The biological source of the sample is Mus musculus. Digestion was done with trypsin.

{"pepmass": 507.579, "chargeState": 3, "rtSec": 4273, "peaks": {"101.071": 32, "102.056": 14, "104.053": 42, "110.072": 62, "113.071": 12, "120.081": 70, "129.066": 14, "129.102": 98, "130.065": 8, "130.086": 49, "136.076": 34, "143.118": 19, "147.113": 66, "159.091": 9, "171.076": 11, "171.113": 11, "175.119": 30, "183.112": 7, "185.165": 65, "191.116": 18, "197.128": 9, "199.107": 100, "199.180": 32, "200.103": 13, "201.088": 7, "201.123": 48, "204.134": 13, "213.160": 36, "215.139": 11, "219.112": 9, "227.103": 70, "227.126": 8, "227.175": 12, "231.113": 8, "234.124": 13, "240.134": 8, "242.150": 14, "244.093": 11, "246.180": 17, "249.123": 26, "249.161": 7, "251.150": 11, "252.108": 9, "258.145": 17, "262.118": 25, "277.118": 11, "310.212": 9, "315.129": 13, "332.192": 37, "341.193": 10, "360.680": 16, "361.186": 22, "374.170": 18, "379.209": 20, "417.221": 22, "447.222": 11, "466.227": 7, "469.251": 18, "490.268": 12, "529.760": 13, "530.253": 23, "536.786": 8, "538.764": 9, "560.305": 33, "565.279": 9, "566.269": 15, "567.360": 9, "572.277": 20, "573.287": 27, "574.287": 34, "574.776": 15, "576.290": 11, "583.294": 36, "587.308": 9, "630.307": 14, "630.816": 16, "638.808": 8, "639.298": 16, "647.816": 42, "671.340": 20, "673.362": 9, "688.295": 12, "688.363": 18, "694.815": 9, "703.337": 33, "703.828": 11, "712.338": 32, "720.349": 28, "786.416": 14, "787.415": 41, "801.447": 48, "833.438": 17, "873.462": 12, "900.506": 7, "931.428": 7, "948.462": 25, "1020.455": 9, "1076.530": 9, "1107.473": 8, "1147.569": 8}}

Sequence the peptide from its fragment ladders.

In neutral form, the 3+ precursor at m/z 507.579 has a mass of 1519.715 Da.

Here is the y series, read from the C-terminus and starting from water plus a proton (19.018):
y1 147.113: +128.095 = K
y3 332.192: +185.079 = a gap that could be A + N, or G + Q
y4 469.251: +137.059 = H
y5 583.294: +114.043 = N
y6 720.349: +137.055 = H
y7 833.438: +113.089 = L/I
y8 948.462: +115.024 = D
y9 1076.530: +128.068 = Q
y10 1147.569: +71.039 = A
The last y ion falls 373.15 short of MH+, which corresponds to a gap, left open

b series, N-terminal residue first, counted from a proton (1.007):
b2 227.103: +226.096 = a gap that could be E + P
b3 374.170: +147.067 = F
b ion 688.295: +314.125 = a gap that could be Q + W

What the steps support is <gap 226.096>FAQDLHNH<gap 185.079>K; they leave the rest open. Mass does not tell L from I, so L stands for either.

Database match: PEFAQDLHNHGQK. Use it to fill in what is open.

The gap of 226.096 is PE, calculated 226.095.
The gap of 185.079 is GQ, calculated 185.080.
Peptide mass: 1519.717 Da (calculated).

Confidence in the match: 99%
Ion assignments:
147.113: y1
332.192: y3
469.251: y4
583.294: y5
720.349: y6
360.680: y6 2+
833.438: y7
417.221: y7 2+
948.462: y8
1076.530: y9
538.764: y9 2+
1147.569: y10
574.287: y10 2+
647.816: y11 2+
712.338: y12 2+
227.103: b2
374.170: b3
688.295: b6
129.102: y1-H2O
130.086: y1-NH3
258.145: y2-NH3
566.269: y5-NH3
931.428: y8-NH3
466.227: y8-NH3 2+
529.760: y9-H2O 2+
530.253: y9-NH3 2+
565.279: y10-H2O 2+
638.808: y11-H2O 2+
639.298: y11-NH3 2+
703.828: y12-NH3 2+
199.107: a2
191.116: int(FA-CO)
200.103: int(AQ)
219.112: int(FA)
244.093: int(QD)
249.123: int(EF-CO)
251.150: int(LH)
252.108: int(HN)
277.118: int(EF)
315.129: int(AQD)
101.071: imm. Q
102.056: imm. E
110.072: imm. H
120.081: imm. F